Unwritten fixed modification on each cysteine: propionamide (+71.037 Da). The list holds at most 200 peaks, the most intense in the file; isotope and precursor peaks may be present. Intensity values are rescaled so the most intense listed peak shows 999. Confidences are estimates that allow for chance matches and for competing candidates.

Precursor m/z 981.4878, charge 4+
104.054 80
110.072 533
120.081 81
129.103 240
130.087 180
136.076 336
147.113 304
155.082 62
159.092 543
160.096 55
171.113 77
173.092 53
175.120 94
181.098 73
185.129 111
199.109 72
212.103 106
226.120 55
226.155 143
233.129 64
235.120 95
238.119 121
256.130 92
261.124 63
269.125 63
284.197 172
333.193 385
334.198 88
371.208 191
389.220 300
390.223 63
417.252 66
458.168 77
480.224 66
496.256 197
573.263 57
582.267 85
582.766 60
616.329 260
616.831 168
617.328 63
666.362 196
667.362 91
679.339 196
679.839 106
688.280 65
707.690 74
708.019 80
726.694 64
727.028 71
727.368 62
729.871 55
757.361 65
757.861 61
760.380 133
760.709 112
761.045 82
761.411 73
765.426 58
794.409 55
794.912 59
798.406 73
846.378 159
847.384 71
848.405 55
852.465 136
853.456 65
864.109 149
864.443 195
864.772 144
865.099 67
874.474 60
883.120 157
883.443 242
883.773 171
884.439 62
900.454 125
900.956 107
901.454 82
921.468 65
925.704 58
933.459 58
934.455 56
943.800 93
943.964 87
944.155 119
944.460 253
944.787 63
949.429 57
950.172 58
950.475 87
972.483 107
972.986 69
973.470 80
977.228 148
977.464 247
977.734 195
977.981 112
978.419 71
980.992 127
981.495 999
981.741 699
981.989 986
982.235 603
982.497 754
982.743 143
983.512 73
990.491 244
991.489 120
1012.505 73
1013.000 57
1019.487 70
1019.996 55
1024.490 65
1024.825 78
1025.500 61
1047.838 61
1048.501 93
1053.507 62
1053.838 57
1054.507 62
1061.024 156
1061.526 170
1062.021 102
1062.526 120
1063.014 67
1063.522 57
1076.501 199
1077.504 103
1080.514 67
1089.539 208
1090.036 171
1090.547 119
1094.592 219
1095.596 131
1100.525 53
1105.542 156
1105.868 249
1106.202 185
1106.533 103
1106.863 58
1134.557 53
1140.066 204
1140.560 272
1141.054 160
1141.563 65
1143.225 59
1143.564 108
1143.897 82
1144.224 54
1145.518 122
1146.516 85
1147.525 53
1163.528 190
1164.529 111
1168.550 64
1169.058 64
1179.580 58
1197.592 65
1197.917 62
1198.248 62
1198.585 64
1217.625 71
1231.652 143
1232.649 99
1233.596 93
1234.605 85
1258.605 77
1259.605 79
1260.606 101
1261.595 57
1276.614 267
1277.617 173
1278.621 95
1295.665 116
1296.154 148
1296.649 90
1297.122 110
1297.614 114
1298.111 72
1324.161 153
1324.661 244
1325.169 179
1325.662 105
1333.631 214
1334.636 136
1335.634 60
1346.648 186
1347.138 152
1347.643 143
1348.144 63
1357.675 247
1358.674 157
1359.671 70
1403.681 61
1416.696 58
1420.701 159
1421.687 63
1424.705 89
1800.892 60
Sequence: KPYPNMDMVSIGPTITGPHSPDEQVHIESVGLYWK
P(correct): 99%
Modifications: none
Chemical formula: C177H268N44O53S2
Calculated monoisotopic mass: 3921.9070 Da
Precursor mass error: +3.8 ppm
Intensity explained: 60%
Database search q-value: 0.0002
Residues whose order the peaks leave open: K1-P2, P4-D7, M8-V9, P13-I15, P21-D22, E23-Q24, I27-E28
Peak labels: imm. M 104.054, imm. H 110.072, y1-H2O 129.103, y1-NH3 130.087, imm. Y 136.076, y1 147.113, int(GP) 155.082, imm. W 159.092, imm. W isotope 160.096, int(IG) 171.113, int(PT-H2O) 181.098, int(PT) 199.109, int(PN) 212.103, b2 226.155, int(PY-CO) 233.129, int(PH) 235.120, int(GPT-H2O) 238.119, int(GPT) 256.130, int(PY) 261.124, y2 333.193, y2 isotope 334.198, b3-H2O 371.208, b3 389.220, b3 isotope 390.223, y3 496.256, b10-H2O 2+ 573.263, b10 2+ 582.267, b10 2+ isotope 582.766, y10 2+ 616.329, y10 2+ isotope 616.831, y10 2+ 2nd isotope 617.328, y5 666.362, y5 isotope 667.362, int(PNMDMV) 688.280, y18 3+ 707.690, y18 3+ isotope 708.019, y19 3+ 726.694, y19 3+ isotope 727.028, y19 3+ 2nd isotope 727.368, b14-H2O 2+ 757.361, b14-H2O 2+ isotope 757.861, y20 3+ 760.380, y20 3+ isotope 760.709, y20 3+ 2nd isotope 761.045, y6 765.426, y13 2+ 794.409, y13 2+ isotope 794.912, b7 846.378, b7 isotope 847.384, y7 852.465, y23 3+ 864.109, y23 3+ isotope 864.443, y23 3+ 2nd isotope 864.772, y23 3+ 3rd isotope 865.099, y24 3+ 883.120, y32 4+ 884.439, y15 2+ 900.454, y15 2+ isotope 900.956, y15 2+ 2nd isotope 901.454, b26 3+ 943.800, y16 2+ 943.964, b18 2+ 950.475, precursor-NH3 4+ 977.228, y17 2+ 1012.505, y17 2+ isotope 1013.000, b28 3+ 1024.490, b28 3+ isotope 1024.825, a9 1048.501, b29 3+ 1053.507, b29 3+ isotope 1053.838, y18 2+ 1061.024, y18 2+ isotope 1061.526, y18 2+ 2nd isotope 1062.021, y18 2+ 3rd isotope 1062.526, b9 1076.501, b9 isotope 1077.504, y19-H2O 2+ 1080.514, y19 2+ 1089.539, y19 2+ isotope 1090.036, y9 1094.592, y9 isotope 1095.596, b31 3+ 1105.542, b31 3+ isotope 1105.868, b31 3+ 2nd isotope 1106.202, b31 3+ 3rd isotope 1106.533, y20 2+ 1140.066, y20 2+ isotope 1140.560, y20 2+ 2nd isotope 1141.054, y20 2+ 3rd isotope 1141.563, b32 3+ 1143.225, b32 3+ isotope 1143.564, b32 3+ 2nd isotope 1143.897, b32 3+ 3rd isotope 1144.224, b10-H2O 1145.518, b10-H2O isotope 1146.516, b10-H2O 2nd isotope 1147.525, b10 1163.528, b10 isotope 1164.529, b22 2+ 1168.550, b22 2+ isotope 1169.058, b33 3+ 1197.592, b33 3+ isotope 1197.917, b33 3+ 2nd isotope 1198.248, b33 3+ 3rd isotope 1198.585, y10 1231.652, y10 isotope 1232.649, b11-H2O 1258.605, b34 3+ 1259.605, b11 1276.614, b11 isotope 1277.617, b11 2nd isotope 1278.621, y23 2+ 1295.665, b24 2+ 1297.122, b24 2+ isotope 1297.614, b24 2+ 2nd isotope 1298.111, y24 2+ 1324.161, y24 2+ isotope 1324.661, y24 2+ 2nd isotope 1325.169, y24 2+ 3rd isotope 1325.662, b12 1333.631, b12 isotope 1334.636, b12 2nd isotope 1335.634, b25 2+ 1346.648, b25 2+ isotope 1347.138, b25 2+ 2nd isotope 1347.643, b25 2+ 3rd isotope 1348.144

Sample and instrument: Digested with trypsin. Instrument of acquisition: Q Exactive.